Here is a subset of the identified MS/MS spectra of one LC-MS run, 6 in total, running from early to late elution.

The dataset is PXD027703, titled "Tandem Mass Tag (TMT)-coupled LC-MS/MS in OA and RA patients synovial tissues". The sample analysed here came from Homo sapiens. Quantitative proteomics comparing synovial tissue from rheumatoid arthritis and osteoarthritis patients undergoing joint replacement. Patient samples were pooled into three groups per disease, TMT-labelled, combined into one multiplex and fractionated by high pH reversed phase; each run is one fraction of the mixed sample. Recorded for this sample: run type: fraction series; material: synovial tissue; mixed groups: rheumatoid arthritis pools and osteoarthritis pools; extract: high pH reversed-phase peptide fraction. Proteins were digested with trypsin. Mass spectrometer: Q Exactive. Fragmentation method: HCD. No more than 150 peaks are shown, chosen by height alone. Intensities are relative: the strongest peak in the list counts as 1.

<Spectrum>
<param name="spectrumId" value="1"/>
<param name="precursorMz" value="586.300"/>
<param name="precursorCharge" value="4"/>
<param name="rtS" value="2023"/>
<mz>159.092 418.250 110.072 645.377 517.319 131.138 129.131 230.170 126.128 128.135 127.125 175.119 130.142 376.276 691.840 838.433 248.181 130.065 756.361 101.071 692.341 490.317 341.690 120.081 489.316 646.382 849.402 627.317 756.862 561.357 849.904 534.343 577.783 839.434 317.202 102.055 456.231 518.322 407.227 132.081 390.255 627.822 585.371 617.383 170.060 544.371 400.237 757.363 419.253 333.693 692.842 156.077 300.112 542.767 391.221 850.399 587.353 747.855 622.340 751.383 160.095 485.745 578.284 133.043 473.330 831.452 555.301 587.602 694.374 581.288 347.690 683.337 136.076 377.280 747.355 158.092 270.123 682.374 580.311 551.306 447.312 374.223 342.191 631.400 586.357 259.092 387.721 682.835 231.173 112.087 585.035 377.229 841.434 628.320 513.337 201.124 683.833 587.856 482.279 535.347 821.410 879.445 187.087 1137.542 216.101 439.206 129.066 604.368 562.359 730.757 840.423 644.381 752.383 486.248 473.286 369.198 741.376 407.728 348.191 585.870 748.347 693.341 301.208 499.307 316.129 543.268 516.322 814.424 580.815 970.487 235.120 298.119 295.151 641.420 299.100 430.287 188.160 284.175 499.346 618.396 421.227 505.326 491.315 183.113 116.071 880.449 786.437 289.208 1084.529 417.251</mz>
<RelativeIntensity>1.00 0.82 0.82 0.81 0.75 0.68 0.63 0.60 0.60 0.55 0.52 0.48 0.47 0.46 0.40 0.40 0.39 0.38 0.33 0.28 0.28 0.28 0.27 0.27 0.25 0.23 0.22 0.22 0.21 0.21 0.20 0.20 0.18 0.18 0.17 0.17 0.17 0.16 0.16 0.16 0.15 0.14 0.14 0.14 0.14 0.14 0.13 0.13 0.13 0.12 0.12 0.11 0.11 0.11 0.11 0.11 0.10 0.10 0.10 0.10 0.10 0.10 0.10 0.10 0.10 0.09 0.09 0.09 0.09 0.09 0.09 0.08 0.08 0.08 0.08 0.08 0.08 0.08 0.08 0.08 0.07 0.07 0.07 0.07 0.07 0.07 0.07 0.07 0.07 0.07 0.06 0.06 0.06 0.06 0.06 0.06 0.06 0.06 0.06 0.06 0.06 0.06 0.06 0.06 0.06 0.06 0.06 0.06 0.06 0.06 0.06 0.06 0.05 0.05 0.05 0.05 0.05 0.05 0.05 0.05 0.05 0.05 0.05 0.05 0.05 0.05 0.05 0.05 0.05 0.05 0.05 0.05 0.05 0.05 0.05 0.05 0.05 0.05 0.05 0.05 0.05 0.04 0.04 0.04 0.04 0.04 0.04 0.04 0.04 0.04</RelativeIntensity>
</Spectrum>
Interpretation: [+229.1629]-STVQWEEVC[+57.0215]RPWVSGHR (99%)
Ion assignments:
mz,ion
101.07,imm(Q)
102.06,imm(E)
110.07,imm(H)
112.09,imm(R-NH3)
126.13,reporter ion
127.13,reporter ion
128.14,reporter ion
129.13,reporter ion
130.14,reporter ion
131.14,reporter ion
133.04,imm(C(cam))
158.09,y1-NH3
159.09,imm(W)
160.10,imm(W) isotope
175.12,y1
183.11,int TV-H2O
201.12,int TV
230.17,whole tag
231.17,whole tag isotope
259.09,int EE
289.21,a1
295.15,y2-NH3
298.12,int WE-H2O
316.13,int WE
317.20,b1
369.20,y3
390.26,a2
400.24,b2-H2O
418.25,b2
419.25,b2 isotope
439.21,y4-NH3
456.23,y4
499.31,b3-H2O
517.32,b3
518.32,b3 isotope
555.30,y5
577.78,y9++
578.28,y9++ isotope
617.38,a4
627.32,y10++
627.82,y10++ isotope
628.32,y10++ 2nd isotope
645.38,b4
646.38,b4 isotope
682.84,y11-H2O++
683.34,y11-H2O++ isotope
683.83,y11-H2O++ 2nd isotope
691.84,y11++
692.34,y11++ isotope
692.84,y11++ 2nd isotope
693.34,y11++ 3rd isotope
741.38,y6
747.36,y12-H2O++
747.86,y12-NH3++
756.36,y12++
756.86,y12++ isotope
757.36,y12++ 2nd isotope
814.42,b5-NH3
821.41,y7-NH3
831.45,b5
838.43,y7
839.43,y7 isotope
849.40,y13++
849.90,y13++ isotope
850.40,y13++ 2nd isotope
1084.53,b16++
1137.54,y9-NH3

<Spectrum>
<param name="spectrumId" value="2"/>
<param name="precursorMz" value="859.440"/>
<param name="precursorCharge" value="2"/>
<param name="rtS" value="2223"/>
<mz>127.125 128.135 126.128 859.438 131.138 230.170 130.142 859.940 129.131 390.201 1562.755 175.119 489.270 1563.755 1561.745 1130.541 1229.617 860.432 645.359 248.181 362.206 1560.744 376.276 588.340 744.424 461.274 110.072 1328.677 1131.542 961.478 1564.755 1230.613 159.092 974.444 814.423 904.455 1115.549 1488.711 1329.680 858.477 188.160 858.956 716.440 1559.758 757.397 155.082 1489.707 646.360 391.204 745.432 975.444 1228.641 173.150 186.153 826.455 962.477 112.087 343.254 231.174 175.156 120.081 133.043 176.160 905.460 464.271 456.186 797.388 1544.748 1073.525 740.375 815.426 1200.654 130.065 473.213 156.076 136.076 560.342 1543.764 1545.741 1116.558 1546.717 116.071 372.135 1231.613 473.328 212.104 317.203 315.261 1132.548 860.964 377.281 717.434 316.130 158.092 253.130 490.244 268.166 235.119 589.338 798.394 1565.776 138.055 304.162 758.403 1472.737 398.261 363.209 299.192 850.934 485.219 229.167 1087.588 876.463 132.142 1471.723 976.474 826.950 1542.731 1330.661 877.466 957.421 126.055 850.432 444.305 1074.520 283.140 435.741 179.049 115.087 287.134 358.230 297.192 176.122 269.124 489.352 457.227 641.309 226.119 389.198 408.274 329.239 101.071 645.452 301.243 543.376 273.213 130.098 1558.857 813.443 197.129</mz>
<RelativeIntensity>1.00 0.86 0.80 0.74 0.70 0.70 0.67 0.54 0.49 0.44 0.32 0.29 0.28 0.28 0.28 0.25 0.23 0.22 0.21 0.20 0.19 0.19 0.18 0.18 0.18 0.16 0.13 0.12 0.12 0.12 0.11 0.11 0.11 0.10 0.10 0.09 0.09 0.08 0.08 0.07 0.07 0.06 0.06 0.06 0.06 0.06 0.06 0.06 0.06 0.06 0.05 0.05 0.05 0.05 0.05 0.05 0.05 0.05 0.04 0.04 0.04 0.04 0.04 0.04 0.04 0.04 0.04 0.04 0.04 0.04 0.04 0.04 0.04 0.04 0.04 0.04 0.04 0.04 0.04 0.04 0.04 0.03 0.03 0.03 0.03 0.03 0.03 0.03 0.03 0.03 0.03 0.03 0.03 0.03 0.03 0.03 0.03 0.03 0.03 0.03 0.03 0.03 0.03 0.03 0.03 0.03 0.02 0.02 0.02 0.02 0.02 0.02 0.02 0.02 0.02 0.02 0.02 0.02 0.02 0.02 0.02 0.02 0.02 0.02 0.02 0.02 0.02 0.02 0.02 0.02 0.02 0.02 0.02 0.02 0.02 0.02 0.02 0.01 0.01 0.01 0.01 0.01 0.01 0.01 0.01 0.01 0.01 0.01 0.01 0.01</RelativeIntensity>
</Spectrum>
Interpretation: [+229.1629]-C[+57.0215]VVGVC[+57.0215]GPGLWER (99%)
Ion assignments:
mz,ion
112.09,imm(R-NH3)
126.13,reporter ion
127.13,reporter ion
128.14,reporter ion
129.13,reporter ion
130.14,reporter ion
131.14,reporter ion
132.14,reporter ion isotope
133.04,imm(C(cam))
155.08,int GP
158.09,y1-NH3
159.09,imm(W)
175.12,y1
176.12,y1 isotope
212.10,int GPG
230.17,whole tag
231.17,whole tag isotope
268.17,int PGL
287.13,y2-NH3
304.16,y2
316.13,int WE
362.21,a1
363.21,a1 isotope
372.14,int C[+57.0215]GPG
390.20,b1
391.20,b1 isotope
461.27,a2
473.21,y3-NH3
489.27,b2
490.24,y3
560.34,a3
588.34,b3
589.34,b3 isotope
645.36,b4
646.36,b4 isotope
740.38,y6-NH3
744.42,b5
745.43,b5 isotope
757.40,y6
758.40,y6 isotope
797.39,y7-NH3
798.39,y7-NH3 isotope
814.42,y7
815.43,y7 isotope
850.43,precursor-H2O++
850.93,precursor-H2O++ isotope
859.44,precursor++
859.94,precursor++ isotope
876.46,a6
877.47,a6 isotope
904.46,b6
905.46,b6 isotope
957.42,y8-NH3
961.48,b7
962.48,b7 isotope
974.44,y8
975.44,y8 isotope
1073.53,y9
1074.52,y9 isotope
1115.55,b9
1116.56,b9 isotope
1130.54,y10
1131.54,y10 isotope
1132.55,y10 2nd isotope
1228.64,b10
1229.62,y11
1230.61,y11 isotope
1231.61,y11 2nd isotope
1328.68,y12
1329.68,y12 isotope
1543.76,b12

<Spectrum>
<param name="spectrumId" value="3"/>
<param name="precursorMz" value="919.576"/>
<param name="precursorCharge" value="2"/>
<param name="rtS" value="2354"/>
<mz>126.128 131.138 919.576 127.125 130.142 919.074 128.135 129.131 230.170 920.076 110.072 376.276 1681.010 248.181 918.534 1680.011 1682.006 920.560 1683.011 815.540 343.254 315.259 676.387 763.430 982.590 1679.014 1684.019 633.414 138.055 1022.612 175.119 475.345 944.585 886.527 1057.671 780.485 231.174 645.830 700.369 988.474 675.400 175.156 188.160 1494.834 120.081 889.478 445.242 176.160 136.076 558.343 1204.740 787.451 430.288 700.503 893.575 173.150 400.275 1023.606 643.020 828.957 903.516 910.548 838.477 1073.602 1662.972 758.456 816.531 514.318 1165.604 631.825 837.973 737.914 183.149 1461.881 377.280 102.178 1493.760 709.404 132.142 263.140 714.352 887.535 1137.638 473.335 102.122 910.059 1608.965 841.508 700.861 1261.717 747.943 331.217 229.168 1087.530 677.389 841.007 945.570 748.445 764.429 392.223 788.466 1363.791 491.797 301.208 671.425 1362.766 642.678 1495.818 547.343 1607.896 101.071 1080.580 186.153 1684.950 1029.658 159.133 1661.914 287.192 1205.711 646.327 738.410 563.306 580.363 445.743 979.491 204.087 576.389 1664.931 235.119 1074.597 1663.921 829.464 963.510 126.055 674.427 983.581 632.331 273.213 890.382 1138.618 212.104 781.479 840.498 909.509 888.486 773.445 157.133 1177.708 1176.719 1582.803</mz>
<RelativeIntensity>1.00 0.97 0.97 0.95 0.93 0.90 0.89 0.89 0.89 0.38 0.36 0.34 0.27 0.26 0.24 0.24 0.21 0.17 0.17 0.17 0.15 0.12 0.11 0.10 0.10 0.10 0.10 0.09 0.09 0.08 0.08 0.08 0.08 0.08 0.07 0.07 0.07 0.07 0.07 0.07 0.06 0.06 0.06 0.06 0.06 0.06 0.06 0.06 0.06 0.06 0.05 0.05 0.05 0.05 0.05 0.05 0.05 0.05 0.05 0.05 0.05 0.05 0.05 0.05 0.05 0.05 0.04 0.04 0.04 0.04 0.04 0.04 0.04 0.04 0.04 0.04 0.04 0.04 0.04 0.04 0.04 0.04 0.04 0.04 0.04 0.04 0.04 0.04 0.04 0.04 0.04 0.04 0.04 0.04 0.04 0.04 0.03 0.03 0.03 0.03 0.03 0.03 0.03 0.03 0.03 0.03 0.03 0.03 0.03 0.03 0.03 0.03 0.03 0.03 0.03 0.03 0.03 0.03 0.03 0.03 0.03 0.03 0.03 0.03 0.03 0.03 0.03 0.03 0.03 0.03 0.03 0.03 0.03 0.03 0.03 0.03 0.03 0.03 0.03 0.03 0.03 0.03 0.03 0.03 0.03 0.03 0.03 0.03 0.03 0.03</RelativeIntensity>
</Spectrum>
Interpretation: [+229.1629]-LK[+229.1629]DEC[+57.0215]K[+229.1629]K[+229.1629] selected as M+1 (95%)
Ion assignments:
mz,ion
126.13,reporter ion
127.13,reporter ion
128.14,reporter ion
129.13,reporter ion
130.14,reporter ion
131.14,reporter ion
132.14,reporter ion isotope
230.17,whole tag
231.17,whole tag isotope
315.26,a1
343.25,b1
376.28,y1
377.28,y1 isotope
700.50,b2
747.94,y6++
748.45,y6++ isotope
815.54,b3
893.58,y3
910.06,precursor-H2O++
910.55,precursor-NH3++
919.07,precursor++
919.58,precursor++ isotope
920.08,precursor++ 2nd isotope
944.59,b4
1022.61,y4
1023.61,y4 isotope
1137.64,y5
1461.88,b6

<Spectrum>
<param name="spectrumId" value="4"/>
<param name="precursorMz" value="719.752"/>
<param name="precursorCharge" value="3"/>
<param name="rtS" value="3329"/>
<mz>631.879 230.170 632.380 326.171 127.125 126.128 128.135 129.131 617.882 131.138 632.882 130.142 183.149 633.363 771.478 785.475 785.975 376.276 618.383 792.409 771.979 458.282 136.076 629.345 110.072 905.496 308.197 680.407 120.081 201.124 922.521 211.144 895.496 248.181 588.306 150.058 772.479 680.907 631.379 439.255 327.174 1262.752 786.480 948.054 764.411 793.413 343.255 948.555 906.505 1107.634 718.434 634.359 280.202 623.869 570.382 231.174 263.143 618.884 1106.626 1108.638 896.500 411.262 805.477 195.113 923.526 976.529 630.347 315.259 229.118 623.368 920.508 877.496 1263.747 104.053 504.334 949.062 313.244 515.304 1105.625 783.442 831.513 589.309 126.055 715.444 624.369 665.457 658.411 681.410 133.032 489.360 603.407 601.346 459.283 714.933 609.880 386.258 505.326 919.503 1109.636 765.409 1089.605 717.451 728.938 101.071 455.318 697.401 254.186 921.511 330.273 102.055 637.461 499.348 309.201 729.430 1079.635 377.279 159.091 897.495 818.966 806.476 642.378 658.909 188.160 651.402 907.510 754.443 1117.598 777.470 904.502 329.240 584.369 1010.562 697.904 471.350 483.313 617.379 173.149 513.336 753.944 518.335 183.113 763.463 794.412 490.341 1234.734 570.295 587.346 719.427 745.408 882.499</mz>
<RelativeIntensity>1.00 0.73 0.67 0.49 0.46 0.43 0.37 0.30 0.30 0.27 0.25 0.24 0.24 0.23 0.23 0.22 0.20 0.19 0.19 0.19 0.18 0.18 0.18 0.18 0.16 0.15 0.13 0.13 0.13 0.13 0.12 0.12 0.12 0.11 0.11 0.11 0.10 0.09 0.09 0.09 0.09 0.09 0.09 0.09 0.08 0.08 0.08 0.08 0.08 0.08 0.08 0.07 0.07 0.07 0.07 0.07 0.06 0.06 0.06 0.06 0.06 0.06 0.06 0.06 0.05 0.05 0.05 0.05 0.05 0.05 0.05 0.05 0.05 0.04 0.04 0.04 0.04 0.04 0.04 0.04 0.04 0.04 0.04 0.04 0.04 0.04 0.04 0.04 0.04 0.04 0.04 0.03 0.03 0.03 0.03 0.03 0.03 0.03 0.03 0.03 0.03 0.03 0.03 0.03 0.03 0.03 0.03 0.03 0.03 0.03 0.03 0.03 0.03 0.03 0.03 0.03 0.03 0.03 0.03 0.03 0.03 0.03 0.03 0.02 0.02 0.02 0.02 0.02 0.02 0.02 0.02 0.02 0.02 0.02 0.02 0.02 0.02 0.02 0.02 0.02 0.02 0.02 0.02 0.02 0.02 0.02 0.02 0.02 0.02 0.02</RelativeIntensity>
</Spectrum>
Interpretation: [+229.1629]-LDGNYLK[+229.1629]PPIPLDLM (99%)
Ion assignments:
mz,ion
104.05,imm(M)
126.13,reporter ion
127.13,reporter ion
128.14,reporter ion
129.13,reporter ion
130.14,reporter ion
131.14,reporter ion
136.08,imm(Y)
150.06,y1
230.17,whole tag
231.17,whole tag isotope
263.14,y2
308.20,int PPI
309.20,int PPI isotope
315.26,a1
326.17,int PLD
327.17,int PLD isotope
343.26,b1
439.26,int IPLD
458.28,b2
459.28,b2 isotope
515.30,b3
518.34,int PPIPL
570.30,y5-H2O
588.31,y5
589.31,y5 isotope
617.88,y9-H2O++
618.38,y9-H2O++ isotope
618.88,y9-H2O++ 2nd isotope
623.37,b7-NH3++
623.87,b7-NH3++ isotope
624.37,b7-NH3++ 2nd isotope
629.35,b4
630.35,b4 isotope
631.88,b7++
632.38,b7++ isotope
632.88,b7++ 2nd isotope
633.36,int PPIPLD
665.46,int LK[+229.1629]PP
680.41,b8++
680.91,b8++ isotope
681.41,b8++ 2nd isotope
728.94,b9++
764.41,a5
765.41,a5 isotope
785.48,b10++
785.98,b10++ isotope
786.48,b10++ 2nd isotope
792.41,b5
793.41,b5 isotope
794.41,b5 2nd isotope
877.50,a6
895.50,y8
896.50,y8 isotope
905.50,b6
906.51,b6 isotope
907.51,b6 2nd isotope
948.05,b13++
948.56,b13++ isotope
949.06,b13++ 2nd isotope
1234.73,y9-H2O
1262.75,b7
1263.75,b7 isotope

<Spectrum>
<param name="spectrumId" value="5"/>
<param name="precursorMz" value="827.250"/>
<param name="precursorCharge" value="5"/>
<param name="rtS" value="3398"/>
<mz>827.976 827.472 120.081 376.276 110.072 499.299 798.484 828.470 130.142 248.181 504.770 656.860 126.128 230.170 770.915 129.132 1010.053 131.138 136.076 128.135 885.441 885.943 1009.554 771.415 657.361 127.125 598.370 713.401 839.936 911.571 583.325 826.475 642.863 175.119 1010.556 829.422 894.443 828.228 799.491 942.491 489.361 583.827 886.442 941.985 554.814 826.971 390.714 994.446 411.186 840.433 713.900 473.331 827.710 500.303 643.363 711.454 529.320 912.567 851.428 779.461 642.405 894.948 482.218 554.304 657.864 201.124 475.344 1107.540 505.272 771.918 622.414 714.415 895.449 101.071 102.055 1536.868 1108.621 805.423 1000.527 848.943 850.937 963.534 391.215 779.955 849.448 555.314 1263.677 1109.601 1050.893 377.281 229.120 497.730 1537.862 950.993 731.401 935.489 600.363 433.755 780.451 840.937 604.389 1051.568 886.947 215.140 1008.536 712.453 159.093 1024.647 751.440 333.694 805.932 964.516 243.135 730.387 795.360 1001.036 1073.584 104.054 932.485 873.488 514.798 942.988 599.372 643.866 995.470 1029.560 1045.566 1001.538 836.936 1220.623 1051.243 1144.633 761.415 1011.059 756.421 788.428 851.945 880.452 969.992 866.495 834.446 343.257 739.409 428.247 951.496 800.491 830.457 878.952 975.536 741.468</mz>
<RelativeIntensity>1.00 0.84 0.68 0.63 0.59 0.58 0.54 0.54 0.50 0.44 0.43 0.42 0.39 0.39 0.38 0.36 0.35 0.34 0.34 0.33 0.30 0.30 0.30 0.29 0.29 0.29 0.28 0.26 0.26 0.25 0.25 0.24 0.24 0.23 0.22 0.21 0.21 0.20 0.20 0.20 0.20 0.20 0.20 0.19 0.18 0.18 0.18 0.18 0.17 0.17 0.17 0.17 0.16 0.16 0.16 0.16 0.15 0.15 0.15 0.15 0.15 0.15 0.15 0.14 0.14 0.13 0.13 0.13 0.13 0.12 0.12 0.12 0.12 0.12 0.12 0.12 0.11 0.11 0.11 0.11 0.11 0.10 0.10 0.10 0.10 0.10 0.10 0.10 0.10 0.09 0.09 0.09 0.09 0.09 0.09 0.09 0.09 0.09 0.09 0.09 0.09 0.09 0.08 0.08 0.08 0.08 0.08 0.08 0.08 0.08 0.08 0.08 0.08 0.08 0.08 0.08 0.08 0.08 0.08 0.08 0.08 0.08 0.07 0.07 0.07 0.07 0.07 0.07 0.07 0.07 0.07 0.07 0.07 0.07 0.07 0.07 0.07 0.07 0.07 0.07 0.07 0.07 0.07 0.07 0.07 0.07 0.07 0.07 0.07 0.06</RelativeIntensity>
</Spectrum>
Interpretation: [+229.1629]-GELLHSLEGFLDC[+57.0215]SLVLPPTDAPSEQALLSLVPVQR selected as M+2 (99%)
Ion assignments:
mz,ion
101.07,imm(Q)
102.06,imm(E)
110.07,imm(H)
120.08,imm(F)
126.13,reporter ion
127.13,reporter ion
128.14,reporter ion
129.13,reporter ion
130.14,reporter ion
131.14,reporter ion
175.12,y1
201.12,int SL
215.14,int EL-CO
229.12,int LD
230.17,whole tag
243.14,int EL
411.19,int PPTD
433.76,b6++
499.30,y4
500.30,y4 isotope
529.32,b3
554.81,b8++
555.31,b8++ isotope
583.33,b9++
583.83,b9++ isotope
598.37,y5
599.37,y5 isotope
642.41,b4
656.86,b10++
657.36,b10++ isotope
657.86,b10++ 2nd isotope
711.45,y6
712.45,y6 isotope
713.40,b11++
713.90,b11++ isotope
770.92,b12++
771.42,b12++ isotope
771.92,b12++ 2nd isotope
779.46,b5
798.48,y7
799.49,y7 isotope
800.49,y7 2nd isotope
850.94,b13++
866.50,b6
885.44,b14-H2O++
885.94,b14-H2O++ isotope
886.44,b14-H2O++ 2nd isotope
886.95,b14-H2O++ 3rd isotope
894.44,b14++
894.95,b14++ isotope
895.45,b14++ 2nd isotope
911.57,y8
912.57,y8 isotope
941.99,b15-H2O++
942.49,b15-H2O++ isotope
942.99,b15-H2O++ 2nd isotope
950.99,b15++
951.50,b15++ isotope
1000.53,b16++
1001.04,b16++ isotope
1001.54,b16++ 2nd isotope
1009.55,y19++
1010.05,y19++ isotope
1010.56,y19++ 2nd isotope
1011.06,y19++ 3rd isotope
1024.65,y9
1108.62,b8
1536.87,y14
1537.86,y14 isotope

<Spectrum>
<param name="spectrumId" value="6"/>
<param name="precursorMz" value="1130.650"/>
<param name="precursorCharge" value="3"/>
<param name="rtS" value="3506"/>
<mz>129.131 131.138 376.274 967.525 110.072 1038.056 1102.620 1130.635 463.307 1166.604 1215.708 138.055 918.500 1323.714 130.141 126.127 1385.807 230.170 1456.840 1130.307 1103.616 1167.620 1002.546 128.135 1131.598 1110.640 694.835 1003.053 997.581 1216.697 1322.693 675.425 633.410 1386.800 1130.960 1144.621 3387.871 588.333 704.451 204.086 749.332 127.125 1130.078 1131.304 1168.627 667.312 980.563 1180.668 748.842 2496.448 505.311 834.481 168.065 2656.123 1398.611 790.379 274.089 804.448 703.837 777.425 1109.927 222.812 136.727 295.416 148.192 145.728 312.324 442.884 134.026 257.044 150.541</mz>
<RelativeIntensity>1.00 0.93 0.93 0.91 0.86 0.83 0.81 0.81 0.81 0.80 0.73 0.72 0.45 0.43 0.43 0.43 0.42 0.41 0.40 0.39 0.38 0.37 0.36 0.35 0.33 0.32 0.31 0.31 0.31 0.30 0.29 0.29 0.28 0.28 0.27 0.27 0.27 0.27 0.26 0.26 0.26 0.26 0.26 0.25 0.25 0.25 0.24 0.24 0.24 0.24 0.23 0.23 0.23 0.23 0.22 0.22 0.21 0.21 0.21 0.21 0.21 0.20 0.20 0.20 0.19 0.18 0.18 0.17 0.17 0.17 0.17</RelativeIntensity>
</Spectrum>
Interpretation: [+229.1629]-IGGILANELSVDEAALHAAVIAINEAVEK[+229.1629] selected as M+1 (90%)
Ion assignments:
mz,ion
110.07,imm(H)
126.13,reporter ion
127.13,reporter ion
128.14,reporter ion
129.13,reporter ion
130.14,reporter ion
131.14,reporter ion
230.17,whole tag
376.27,y1
505.31,y2
675.43,y4
804.45,y5
918.50,y6
980.56,b8-NH3
997.58,b8
1002.55,b18++
1003.05,b18++ isotope
1038.06,b19++
1102.62,y8
1103.62,y8 isotope
1110.64,b9
1180.67,b10-NH3
1215.71,y9
1385.81,y11
1386.80,y11 isotope
1456.84,y12